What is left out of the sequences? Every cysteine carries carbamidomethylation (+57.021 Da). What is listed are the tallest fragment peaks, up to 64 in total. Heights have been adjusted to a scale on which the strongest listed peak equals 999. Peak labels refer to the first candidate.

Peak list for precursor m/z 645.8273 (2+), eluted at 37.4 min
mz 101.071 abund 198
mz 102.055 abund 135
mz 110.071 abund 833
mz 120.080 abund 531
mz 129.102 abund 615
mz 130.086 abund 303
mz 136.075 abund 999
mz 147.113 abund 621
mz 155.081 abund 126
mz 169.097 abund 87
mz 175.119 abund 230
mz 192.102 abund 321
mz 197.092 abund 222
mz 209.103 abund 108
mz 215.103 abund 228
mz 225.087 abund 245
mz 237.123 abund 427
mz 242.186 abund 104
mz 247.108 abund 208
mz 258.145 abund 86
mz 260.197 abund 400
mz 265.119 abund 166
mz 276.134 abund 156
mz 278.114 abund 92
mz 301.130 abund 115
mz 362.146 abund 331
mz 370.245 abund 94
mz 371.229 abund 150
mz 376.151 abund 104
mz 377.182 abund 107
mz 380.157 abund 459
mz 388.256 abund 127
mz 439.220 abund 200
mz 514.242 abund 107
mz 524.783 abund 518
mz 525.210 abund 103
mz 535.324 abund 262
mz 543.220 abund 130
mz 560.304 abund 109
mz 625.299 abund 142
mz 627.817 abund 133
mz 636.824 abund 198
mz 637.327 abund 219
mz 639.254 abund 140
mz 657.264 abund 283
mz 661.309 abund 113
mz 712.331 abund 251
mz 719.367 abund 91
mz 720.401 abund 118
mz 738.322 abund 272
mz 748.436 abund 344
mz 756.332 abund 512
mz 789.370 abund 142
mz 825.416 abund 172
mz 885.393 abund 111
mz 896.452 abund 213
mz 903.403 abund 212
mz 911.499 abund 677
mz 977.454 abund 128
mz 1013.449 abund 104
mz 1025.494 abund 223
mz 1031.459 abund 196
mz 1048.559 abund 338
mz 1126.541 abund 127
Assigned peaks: 136.08 [Y immonium], 110.07 [H immonium], 911.50 [y7], 147.11 [y1], 129.10 [y1-H2O], 120.08 [F immonium], 524.78 [y8^2+], 756.33 [b6], 380.16 [b3], 260.20 [y2], 748.44 [y6], 1048.56 [y8], 362.15 [b3-H2O], 130.09 [y1-NH3], 657.26 [b5], 738.32 [b6-H2O], 535.32 [y4], 225.09 [b2-H2O], 215.10 [a2], 637.33 [p-H2O^2+ 13C], 903.40 [b7], 101.07 [Q immonium], 636.82 [p-H2O^2+], 1031.46 [b8], 276.13 [internal FQ], 371.23 [y3-NH3], 639.25 [b5-H2O], 102.06 [E immonium], 543.22 [b4], 388.26 [y3], 1126.54 [b9-H2O], 301.13 [internal HY], 885.39 [b7-H2O], 560.30 [y9^2+], 209.10 [internal AH], 514.24 [internal HYNV], 377.18 [internal YNV], 1013.45 [b8-H2O], 242.19 [y2-H2O], 525.21 [b4-H2O], 370.25 [y3-H2O], 278.11 [internal YN]
Best match: [Acetyl]-EAHYNVFQLK [0.80]

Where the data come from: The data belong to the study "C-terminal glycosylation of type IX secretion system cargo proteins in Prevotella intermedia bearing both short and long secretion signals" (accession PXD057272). The sample was prepared from Prevotella intermedia ATCC 25611 = DSM 20706. The digesting enzyme was trypsin. Acquisition instrument: Orbitrap Fusion Lumos.